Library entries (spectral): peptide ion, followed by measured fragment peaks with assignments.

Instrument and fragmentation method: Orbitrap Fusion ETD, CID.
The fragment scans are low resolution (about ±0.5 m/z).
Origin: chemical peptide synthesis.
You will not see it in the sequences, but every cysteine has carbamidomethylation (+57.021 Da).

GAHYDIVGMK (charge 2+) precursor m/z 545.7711
159.01 2,
175.03 4,
248.02 11 = b(3)-H2O,
258.05 3,
266.06 11 = b(3),
301.13 2,
335.10 6 = y(3),
344.08 6,
401.16 4 = a(4),
415.51 9,
416.20 4 = y(4)-H2O,
429.07 4 = b(4),
430.28 2,
432.19 3,
434.15 4 = y(4),
481.78 100 = y(8)^2+,
499.36 3,
509.15 4,
510.20 4,
513.45 4,
517.12 10 = y(9)^2+,
517.85 60,
523.44 3,
526.21 2 = b(5)-H2O,
527.24 12,
528.29 54,
529.36 3,
536.44 22 = prec-H2O^2+,
537.12 13,
657.18 3 = b(6),
662.28 13 = y(6),
663.26 3 = y(6) isotope,
756.30 5 = b(7),
813.31 3 = b(8),
825.31 34 = y(7),
826.29 9 = y(7) isotope,
830.42 5,
944.32 6 = b(9),
945.40 2,
962.37 3 = y(8)
Confidence: 99%

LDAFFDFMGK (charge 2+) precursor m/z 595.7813
183.07 6,
219.05 9,
229.09 28 = b(2),
300.05 20 = b(3),
318.04 8 = y(3)-NH3,
335.06 8 = y(3),
401.19 24,
419.12 18 = a(4),
429.13 8 = b(4)-H2O,
431.15 6,
447.15 16 = b(4),
481.38 8,
482.16 17 = y(4),
486.23 8,
539.35 6 = y(9)^2+,
544.21 8,
545.32 7,
567.18 6,
567.84 9,
577.41 8,
586.61 38 = prec-H2O^2+,
587.24 12,
645.28 10,
646.28 11,
709.32 7 = b(6),
744.20 100 = y(6),
745.25 21 = y(6) isotope,
758.40 10,
759.37 16,
871.42 7,
872.45 18,
891.31 41 = y(7),
892.32 11 = y(7) isotope,
962.32 75 = y(8),
963.34 19 = y(8) isotope,
971.54 11,
972.52 8,
987.31 9 = b(8),
1043.53 7,
1077.32 9 = y(9)
Confidence: 99%

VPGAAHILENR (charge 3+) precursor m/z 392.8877
169.01 2,
197.07 2 = b(2),
233.06 1,
289.06 1,
322.72 3 = y(5)^2+,
323.82 2,
359.93 100 = y(10)^3+,
364.24 1,
365.15 1,
373.88 1,
375.12 2,
380.22 1,
381.31 3,
383.52 3,
384.28 3,
386.41 2,
418.14 2,
459.67 5,
483.20 2,
483.90 1,
490.89 30 = y(9)^2+,
531.24 4 = y(4),
532.24 1 = y(4) isotope,
533.20 3 = b(6),
539.20 27 = y(10)^2+,
539.81 15
Confidence: 99%

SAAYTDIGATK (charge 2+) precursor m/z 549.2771
158.99 6 = b(2),
185.01 6,
207.05 3,
230.07 26 = b(3),
235.02 3,
248.09 7 = y(2),
319.13 6 = y(3),
348.03 8,
365.06 19 = a(4),
375.10 2 = b(4)-H2O,
376.14 13 = y(4),
393.09 25 = b(4),
394.09 2 = b(4) isotope,
436.27 4,
461.28 35 = y(9)-H2O^2+,
470.37 27 = y(9)^2+,
476.20 7 = b(5)-H2O,
489.21 9 = y(5),
494.16 11 = b(5),
505.72 2 = y(10)^2+,
531.20 3,
540.33 92 = prec-H2O^2+,
591.18 2 = b(6)-H2O,
604.25 28 = y(6),
605.26 3 = y(6) isotope,
609.18 6 = b(6),
704.23 4 = b(7)-H2O,
705.28 100 = y(7),
706.28 18 = y(7) isotope,
722.28 8 = b(7),
779.25 5 = b(8),
832.26 3 = b(9)-H2O,
850.33 10 = b(9),
851.33 2,
868.34 72 = y(8),
869.38 15 = y(8) isotope,
921.38 2 = y(9)-H2O,
939.36 83 = y(9),
940.39 21 = y(9) isotope,
951.32 4 = b(10)
Confidence: 99%